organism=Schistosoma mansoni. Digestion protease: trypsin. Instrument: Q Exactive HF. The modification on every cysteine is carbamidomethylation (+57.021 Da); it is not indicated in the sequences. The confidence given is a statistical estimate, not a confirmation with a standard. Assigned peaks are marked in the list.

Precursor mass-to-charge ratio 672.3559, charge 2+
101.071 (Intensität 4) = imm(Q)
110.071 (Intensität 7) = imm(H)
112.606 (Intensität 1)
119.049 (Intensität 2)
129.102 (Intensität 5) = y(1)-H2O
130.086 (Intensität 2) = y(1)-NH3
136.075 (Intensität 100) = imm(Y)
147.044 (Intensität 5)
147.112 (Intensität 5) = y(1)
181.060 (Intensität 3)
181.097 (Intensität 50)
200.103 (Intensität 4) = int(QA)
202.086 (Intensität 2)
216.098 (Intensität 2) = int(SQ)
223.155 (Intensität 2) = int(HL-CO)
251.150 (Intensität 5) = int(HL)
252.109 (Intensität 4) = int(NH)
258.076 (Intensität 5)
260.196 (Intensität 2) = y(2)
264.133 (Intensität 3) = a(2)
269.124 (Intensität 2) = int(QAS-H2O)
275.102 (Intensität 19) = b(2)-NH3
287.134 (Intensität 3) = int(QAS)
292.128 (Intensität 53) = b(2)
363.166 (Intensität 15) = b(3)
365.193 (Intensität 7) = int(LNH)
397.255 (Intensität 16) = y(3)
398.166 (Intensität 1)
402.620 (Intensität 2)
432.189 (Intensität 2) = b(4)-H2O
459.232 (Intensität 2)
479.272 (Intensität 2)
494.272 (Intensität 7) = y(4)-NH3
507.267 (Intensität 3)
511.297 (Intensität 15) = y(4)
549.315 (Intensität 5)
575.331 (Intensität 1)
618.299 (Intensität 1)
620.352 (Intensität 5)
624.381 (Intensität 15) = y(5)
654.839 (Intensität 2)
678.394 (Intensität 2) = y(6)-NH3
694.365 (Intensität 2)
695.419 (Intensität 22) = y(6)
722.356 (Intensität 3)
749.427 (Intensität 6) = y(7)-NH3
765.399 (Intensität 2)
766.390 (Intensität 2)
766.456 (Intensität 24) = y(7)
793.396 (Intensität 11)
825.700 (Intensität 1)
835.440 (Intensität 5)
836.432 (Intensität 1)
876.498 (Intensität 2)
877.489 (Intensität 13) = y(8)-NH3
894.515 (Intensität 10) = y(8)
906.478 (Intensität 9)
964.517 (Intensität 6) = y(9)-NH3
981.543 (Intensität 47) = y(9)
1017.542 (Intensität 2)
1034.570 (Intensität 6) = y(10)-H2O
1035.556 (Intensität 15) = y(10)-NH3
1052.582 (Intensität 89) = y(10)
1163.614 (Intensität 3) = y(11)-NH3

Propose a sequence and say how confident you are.
YQASQAALNHLK - very strong

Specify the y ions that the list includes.
y1, y2, y3, y4, y5, y6, y7, y8, y9 and y10.

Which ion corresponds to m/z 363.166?
The peak at m/z 363.166 belongs to b(3), i.e. the first 3 residues (YQA), charge 1+.

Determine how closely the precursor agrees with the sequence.
From the calculated m/z, 672.3570, an error of -1.6 ppm follows.

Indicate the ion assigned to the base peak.
The peak at m/z 136.075 is imm(Y): the immonium ion of tyrosine.